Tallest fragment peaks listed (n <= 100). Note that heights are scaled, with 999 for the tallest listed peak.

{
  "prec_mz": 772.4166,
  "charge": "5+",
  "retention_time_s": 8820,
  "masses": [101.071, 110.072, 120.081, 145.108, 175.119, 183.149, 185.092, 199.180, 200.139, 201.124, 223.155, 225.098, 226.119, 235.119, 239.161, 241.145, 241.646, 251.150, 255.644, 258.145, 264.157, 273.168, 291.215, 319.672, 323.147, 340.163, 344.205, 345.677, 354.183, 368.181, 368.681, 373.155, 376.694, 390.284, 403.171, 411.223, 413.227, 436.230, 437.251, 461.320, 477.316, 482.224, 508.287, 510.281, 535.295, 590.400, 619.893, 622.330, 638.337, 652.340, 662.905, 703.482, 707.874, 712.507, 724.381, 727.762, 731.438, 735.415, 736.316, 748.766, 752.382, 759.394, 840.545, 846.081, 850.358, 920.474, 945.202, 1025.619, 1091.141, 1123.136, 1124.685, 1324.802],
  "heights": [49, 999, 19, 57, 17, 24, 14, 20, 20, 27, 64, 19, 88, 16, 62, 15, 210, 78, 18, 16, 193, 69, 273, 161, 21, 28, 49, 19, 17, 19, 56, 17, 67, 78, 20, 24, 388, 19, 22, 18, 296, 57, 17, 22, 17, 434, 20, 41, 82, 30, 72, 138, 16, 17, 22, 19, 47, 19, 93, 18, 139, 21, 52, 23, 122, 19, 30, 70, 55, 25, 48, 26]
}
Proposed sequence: (+144.10)-QAS(+79.97)PQNLGSSGLLHPQM(+15.99)SPLLHSLVGQHILSVK(+144.10)
Assignment confidence: high
Chemical formula: C161[13C]6H278N47[15N]2O51PS; Matched intensity: 75%; Cleavages seen: 15 of 32; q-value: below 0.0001; From protein: Multifunctional protein CAD (Cad, B2RQC6); Protein positions: 1898-1930; Organism: Mus musculus; Precursor neutral mass: 3857.047 Da; Residues whose order the peaks leave open: S3-Q5, L7-H14, P15-L21, S23-L24, G26-Q27
Peak labels:
mz,ion
101.071,imm Q
110.072,imm H
145.108,tag ion
185.092,internal SP
201.124,internal SL
223.155,internal LH-CO
225.098,internal HS
226.119,internal PQ
235.119,internal HP
239.161,y3++
251.150,internal LH
258.145,internal LGS
273.168,b1
291.215,y1
323.147,internal GQH
340.163,internal PQN
344.205,b2
373.155,internal PQM(+15.99)
390.284,y2
413.227,b3-H3PO4
436.230,internal GQHI
437.251,internal HSLV
477.316,y3
510.281,b4-H3PO4
590.400,y4
638.337,b5-H3PO4
662.905,y11++
703.482,y5
731.438,y12++
736.316,b5
748.766,y19+++
752.382,b6-H3PO4
840.545,y6
850.358,b6
1025.619,y8
1124.685,y9
1324.802,y11

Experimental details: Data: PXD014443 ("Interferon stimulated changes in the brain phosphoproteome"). Origin (species): Mus musculus. The study asks how type I interferon (IFN-α) changes protein phosphorylation in the brain. Primary mouse microglia and astrocytes were treated with IFN-α for 0, 5, 15 and 30 min, and cerebella of transgenic GIFN39 mice with brain-targeted IFN-α production were compared with wild-type mice. Conditions were multiplexed with isobaric labels, and peptides were split into phospho-enriched and non-phosphorylated populations with HILIC fractionation. Sample conditions: material: primary astrocytes; extract: singly phosphorylated peptides; fraction: 2. The digestion used trypsin. Acquisition instrument: Q Exactive.